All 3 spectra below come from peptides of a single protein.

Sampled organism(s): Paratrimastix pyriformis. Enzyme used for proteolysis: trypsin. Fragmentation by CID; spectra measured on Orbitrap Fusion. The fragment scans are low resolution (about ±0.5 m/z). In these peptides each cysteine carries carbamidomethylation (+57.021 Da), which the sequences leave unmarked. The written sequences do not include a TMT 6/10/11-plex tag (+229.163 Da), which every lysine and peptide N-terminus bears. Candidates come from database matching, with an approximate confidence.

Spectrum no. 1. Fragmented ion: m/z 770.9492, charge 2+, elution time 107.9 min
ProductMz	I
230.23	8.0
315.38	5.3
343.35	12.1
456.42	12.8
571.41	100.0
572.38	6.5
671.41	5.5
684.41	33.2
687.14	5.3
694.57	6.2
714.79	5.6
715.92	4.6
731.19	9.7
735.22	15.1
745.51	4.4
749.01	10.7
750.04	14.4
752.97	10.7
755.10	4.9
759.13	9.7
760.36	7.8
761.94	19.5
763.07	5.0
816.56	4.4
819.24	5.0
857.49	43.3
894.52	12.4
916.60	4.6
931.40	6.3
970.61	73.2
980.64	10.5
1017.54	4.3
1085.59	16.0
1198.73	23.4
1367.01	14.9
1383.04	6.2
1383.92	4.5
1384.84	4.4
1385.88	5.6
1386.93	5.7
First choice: ILDIPAQTAVDR (0.99)
Fragment ions:
857.49,y8
970.61,y9
1085.59,y10
1198.73,y11
343.35,b1
456.42,b2
571.41,b3
684.41,b4
980.64,b7
1367.01,b11
671.41,y6-18
315.38,a1
761.94,precursor-18(2+)
572.38,b3 M+1

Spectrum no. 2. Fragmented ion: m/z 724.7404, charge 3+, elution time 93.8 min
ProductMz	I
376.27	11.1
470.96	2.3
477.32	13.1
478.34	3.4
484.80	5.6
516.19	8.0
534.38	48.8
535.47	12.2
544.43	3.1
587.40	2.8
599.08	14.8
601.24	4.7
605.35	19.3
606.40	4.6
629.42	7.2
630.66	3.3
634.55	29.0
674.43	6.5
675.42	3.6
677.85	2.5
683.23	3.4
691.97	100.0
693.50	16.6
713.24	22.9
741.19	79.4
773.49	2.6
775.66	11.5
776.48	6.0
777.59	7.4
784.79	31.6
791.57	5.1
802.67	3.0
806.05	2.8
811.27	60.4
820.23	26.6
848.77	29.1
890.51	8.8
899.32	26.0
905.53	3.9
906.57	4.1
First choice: YHVPEIVEANVSAGTK (0.99)
Fragment ions:
376.27,y1
477.32,y2
534.38,y3
605.35,y4
791.57,y6
905.53,y7
629.42,b3
484.80,b6(2+)
599.08,b8(2+)
634.55,b9(2+)
741.19,b11(2+)
784.79,b12(2+)
820.23,b13(2+)
848.77,b14(2+)
899.32,b15(2+)
587.40,y4-18
674.43,y5-18
773.49,y6-18
775.66,b12-18(2+)
478.34,y2 M+1
535.47,y3 M+1
606.40,y4 M+1

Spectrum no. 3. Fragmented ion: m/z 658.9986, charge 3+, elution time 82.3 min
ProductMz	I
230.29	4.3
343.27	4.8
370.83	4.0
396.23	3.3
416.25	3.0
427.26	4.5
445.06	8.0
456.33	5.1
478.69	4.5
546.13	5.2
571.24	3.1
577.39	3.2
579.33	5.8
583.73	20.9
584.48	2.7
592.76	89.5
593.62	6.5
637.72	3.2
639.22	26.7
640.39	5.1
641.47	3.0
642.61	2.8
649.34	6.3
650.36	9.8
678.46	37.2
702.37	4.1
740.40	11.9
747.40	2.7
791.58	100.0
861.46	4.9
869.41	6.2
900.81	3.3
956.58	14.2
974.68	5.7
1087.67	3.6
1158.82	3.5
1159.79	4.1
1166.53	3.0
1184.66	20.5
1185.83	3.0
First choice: ADYVIPMSETPEHTR (0.99)
Fragment ions:
639.22,y5
740.40,y6
370.83,y6(2+)
869.41,y7
956.58,y8
478.69,y8(2+)
1087.67,y9
1184.66,y10
592.76,y10(2+)
649.34,y11(2+)
416.25,b2
579.33,b3
678.46,b4
791.58,b5
583.73,y10-18(2+)
650.36,a4
640.39,y5 M+1
1185.83,y10 M+1

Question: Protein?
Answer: Atrazine chlorohydrolase (PAPYR_8867, A0ABQ8U9P2).

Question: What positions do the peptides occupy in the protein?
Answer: ADYVIPMSETPEHTR (35-49), YHVPEIVEANVSAGTK (193-208), ILDIPAQTAVDR (224-235).

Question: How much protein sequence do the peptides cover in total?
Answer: 43 of 518 residues (8%).